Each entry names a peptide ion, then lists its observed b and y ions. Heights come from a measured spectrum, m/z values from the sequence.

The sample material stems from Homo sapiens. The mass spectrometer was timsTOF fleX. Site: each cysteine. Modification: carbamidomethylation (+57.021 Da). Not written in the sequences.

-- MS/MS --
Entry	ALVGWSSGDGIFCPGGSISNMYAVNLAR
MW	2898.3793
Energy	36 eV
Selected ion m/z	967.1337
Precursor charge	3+
- 643.389  0.18 <y6>
- 873.410  0.63 <b9>
- 928.943  0.78 <y17^2>
- 930.432  0.53 <b10>
- 937.492  0.43 <y8>
- 1013.995  0.18 <y19^2>
- 1043.516  1.00 <b11>
- 1051.535  0.73 <y9>
- 1100.020  0.85 <y21^2>
- 1138.567  0.63 <y10>
- 1190.584  0.31 <b12>

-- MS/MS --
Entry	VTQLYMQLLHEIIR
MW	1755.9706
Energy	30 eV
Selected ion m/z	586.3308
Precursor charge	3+
- 658.363  0.55 <y10^2>
- 829.458  0.77 <y13^2>
- 864.428  0.15 <b7>
- 893.557  0.63 <y7>
- 1021.615  1.00 <y8>
- 1152.656  0.34 <y9>

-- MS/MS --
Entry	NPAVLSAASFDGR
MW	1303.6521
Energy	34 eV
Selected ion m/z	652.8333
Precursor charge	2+
- 810.374  0.27 <y8>
- 923.458  0.39 <y9>
- 1022.527  1.00 <y10>
- 1093.564  0.52 <y11>
- 1190.616  0.54 <y12>

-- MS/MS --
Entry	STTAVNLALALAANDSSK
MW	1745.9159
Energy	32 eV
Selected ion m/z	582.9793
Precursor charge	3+
- 460.240  0.49 <b5>
- 692.321  0.69 <y7>
- 805.405  0.13 <y8>
- 876.442  0.35 <y9>
- 942.525  1.00 <b10>
- 989.526  0.49 <y10>
- 1055.609  0.27 <b11>
- 1060.563  0.31 <y11>

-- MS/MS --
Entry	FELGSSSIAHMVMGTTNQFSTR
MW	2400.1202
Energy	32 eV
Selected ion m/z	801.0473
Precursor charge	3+
- 752.369  0.51 <y6>
- 847.411  0.56 <y15^2>
- 853.416  0.45 <y7>
- 882.408  0.66 <b17^2>
- 890.927  0.46 <y16^2>
- 934.443  0.49 <y17^2>
- 946.438  0.46 <b18^2>
- 954.464  0.39 <y8>
- 977.959  0.71 <y18^2>
- 1006.470  0.97 <y19^2>
- 1011.485  0.53 <y9>
- 1063.012  0.98 <y20^2>
- 1063.488  1.00 <b20^2>
- 1127.533  0.28 <y21^2>
- 1142.526  0.66 <y10>

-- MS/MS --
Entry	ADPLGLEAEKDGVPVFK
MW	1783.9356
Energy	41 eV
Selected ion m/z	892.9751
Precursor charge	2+
- 889.514  0.94 <y8>
- 896.436  0.29 <b9>
- 1018.557  0.65 <y9>
- 1024.531  0.59 <b10>
- 1089.594  1.00 <y10>
- 1139.558  0.15 <b11>

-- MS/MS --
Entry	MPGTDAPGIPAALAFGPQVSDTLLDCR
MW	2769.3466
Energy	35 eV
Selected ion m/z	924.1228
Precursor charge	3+
- 840.392  0.33 <b9>
- 892.419  0.17 <y7>
- 917.462  1.00 <y17^2>
- 965.988  0.94 <y18^2>
- 979.451  0.78 <y8>
- 1008.482  0.30 <b11>
- 1079.519  0.59 <b12>
- 1099.567  0.77 <y21^2>
- 1303.631  0.39 <y11>
- 1410.709  0.41 <b15>

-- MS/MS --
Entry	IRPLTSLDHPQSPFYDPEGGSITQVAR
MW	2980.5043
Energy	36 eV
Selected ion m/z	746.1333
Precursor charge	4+
- 831.468  0.18 <y8>
- 862.418  0.22 <y16^2>
- 876.957  0.48 <b15^2>
- 888.490  0.50 <y9>
- 896.520  0.32 <b8>
- 926.447  0.20 <y17^2>
- 934.471  1.00 <b16^2>
- 982.997  0.32 <b17^2>
- 1017.532  0.49 <y10>
- 1033.579  0.17 <b9>
- 1047.518  0.27 <b18^2>
- 1076.029  0.38 <b19^2>
- 1114.585  0.15 <y11>
- 1157.559  0.28 <y21^2>

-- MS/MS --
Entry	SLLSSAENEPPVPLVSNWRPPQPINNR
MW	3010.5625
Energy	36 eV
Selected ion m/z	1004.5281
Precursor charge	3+
- 894.487  1.00 <y15^2>
- 931.437  0.71 <b9>
- 935.506  0.52 <y8>
- 992.547  0.88 <y17^2>
- 1028.490  0.60 <b10>
- 1041.074  0.71 <y18^2>
- 1087.566  0.47 <b20^2>
- 1162.617  0.34 <y20^2>
- 1321.663  0.93 <b13>

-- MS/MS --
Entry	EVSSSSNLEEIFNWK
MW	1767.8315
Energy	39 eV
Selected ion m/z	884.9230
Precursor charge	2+
- 804.373  0.22 <b8>
- 933.416  0.71 <b9>
- 965.473  1.00 <y7>
- 1062.459  0.49 <b10>
- 1078.557  0.24 <y8>

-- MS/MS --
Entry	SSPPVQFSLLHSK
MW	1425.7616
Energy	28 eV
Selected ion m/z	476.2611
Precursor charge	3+
- 578.330  0.75 <y10^2>
- 597.319  1.00 <b11^2>
- 830.404  0.67 <b8>
- 943.488  0.18 <b9>
- 959.531  0.69 <y8>
- 1058.599  0.84 <y9>
- 1155.652  0.19 <y10>

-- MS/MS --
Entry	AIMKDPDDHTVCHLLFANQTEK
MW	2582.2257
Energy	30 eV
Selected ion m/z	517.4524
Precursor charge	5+
- 512.232  0.47 <b9^2>
- 760.835  0.74 <b13^2>
- 837.410  0.35 <y7>
- 849.425  0.62 <y14^2>
- 947.453  0.90 <b16^2>
- 950.494  0.60 <y8>
- 1023.456  1.00 <b9>
- 1039.993  0.50 <b18^2>

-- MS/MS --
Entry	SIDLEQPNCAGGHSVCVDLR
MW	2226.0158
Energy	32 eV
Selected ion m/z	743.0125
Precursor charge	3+
- 771.351  0.05 <y14^2>
- 848.429  0.05 <y7>
- 899.902  0.19 <y16^2>
- 956.444  0.25 <y17^2>
- 970.417  0.41 <b18^2>
- 985.488  0.05 <y8>
- 1013.957  1.00 <y18^2>
- 1042.510  0.05 <y9>
- 1099.531  0.12 <y10>